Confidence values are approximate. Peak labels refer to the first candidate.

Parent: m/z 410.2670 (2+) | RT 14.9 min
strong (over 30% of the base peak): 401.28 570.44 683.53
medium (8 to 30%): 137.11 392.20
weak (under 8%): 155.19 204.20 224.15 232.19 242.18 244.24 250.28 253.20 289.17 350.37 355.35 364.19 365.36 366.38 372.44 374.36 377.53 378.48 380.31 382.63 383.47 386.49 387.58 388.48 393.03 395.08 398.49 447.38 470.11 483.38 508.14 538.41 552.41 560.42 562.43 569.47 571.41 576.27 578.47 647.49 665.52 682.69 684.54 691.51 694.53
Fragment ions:
  137.11 y1-H2O
  232.19 b2-H2O
  242.18 y2
  250.28 b2
  401.28 p-H2O 2+
  483.38 y5
  570.44 y6
  571.41 y6 isotope
  578.47 b6
  683.53 y7
  684.54 y7 isotope
Best candidate: K[Label:13C(6)15N(2)]LSGAISK[Label:13C(6)15N(2)]
Estimated confidence: 0.99
Chemical formula: C23[13C]12H66N6[15N]4O11; Calculated mass: 818.5197 Da; Error: -0.2 ppm; Matched intensity: 69%; Bonds covered: 4 of 7; Protein match: Protein RecA (recA, A6QGI4); Protein positions: 176-183; Observed mass: 818.519 Da; Stretches of unproven order: G4-I6, S7-K8

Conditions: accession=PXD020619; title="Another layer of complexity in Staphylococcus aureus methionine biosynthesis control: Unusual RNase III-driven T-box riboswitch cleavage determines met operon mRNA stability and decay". Species of origin: Staphylococcus aureus subsp. aureus str. Newman. Cleaved with trypsin. Fragmented by CID. The fragment scans are low resolution (about ±0.5 m/z).